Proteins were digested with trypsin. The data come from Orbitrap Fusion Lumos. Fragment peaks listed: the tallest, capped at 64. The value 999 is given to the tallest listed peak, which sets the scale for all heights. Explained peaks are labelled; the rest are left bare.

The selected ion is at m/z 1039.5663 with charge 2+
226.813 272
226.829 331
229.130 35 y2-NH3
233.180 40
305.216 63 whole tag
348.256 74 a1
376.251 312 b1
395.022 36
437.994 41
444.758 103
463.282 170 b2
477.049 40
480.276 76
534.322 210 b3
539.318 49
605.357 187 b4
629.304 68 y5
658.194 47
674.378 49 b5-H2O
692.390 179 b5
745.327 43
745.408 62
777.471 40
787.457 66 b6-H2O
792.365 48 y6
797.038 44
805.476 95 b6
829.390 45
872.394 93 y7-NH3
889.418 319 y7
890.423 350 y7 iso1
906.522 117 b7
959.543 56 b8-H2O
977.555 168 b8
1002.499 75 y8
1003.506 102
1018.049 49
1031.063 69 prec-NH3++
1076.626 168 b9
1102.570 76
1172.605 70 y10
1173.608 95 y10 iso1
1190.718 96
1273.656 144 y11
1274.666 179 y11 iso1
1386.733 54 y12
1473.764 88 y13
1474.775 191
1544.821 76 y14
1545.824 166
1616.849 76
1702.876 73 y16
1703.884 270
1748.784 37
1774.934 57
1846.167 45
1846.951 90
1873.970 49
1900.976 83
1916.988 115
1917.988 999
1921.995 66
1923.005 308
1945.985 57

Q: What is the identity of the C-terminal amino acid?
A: Arginine (R)

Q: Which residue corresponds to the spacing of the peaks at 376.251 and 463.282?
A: The distance between the peaks is 87.031, which fits the residue mass of serine (S), 87.032.

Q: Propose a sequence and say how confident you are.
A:
#1 [TMTpro]-ASAASITAVIPYYGYAR (99%)